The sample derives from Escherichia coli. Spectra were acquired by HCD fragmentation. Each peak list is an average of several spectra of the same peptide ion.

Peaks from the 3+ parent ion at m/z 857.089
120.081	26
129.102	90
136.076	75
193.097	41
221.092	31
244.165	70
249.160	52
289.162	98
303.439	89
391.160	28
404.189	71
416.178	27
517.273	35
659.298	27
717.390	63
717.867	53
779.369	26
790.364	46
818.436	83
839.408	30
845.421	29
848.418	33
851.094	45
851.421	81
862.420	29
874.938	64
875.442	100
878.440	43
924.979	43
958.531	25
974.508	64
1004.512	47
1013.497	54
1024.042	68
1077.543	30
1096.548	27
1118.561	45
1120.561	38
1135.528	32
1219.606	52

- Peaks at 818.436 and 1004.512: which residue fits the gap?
  Here the gap is 186.076, a match for tryptophan (W) with its residue mass of 186.079.

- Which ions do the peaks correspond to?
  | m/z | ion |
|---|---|
| 289.162 | y3 |
| 404.189 | y4 |
| 517.273 | y5 |
| 717.390 | y7 |
| 818.436 | y8 |
| 1004.512 | y9 |
| 1118.561 | y10 |
| 1219.606 | y11 |
| 717.867 | y13²⁺ |
| 1013.497 | y18²⁺ |
| 1077.543 | y19²⁺ |
| 416.178 | b4 |
| 659.298 | b6 |
| 1135.528 | b10 |
| 851.421 | precursor-NH3³⁺ |
| 120.081 | imm F |

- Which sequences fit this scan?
  ASEQKDFTIDSKTNWTSLLN[Deamidated]GGR
Est. probability: 99%
Other contenders: none

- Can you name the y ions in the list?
  y3, y4, y5, y7, y8, y9, y10, y11, y13, y18 and y19.

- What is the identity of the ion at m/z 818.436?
  m/z 818.436 = y8; the last 8 residues (TSLLNGGR), charge 1+.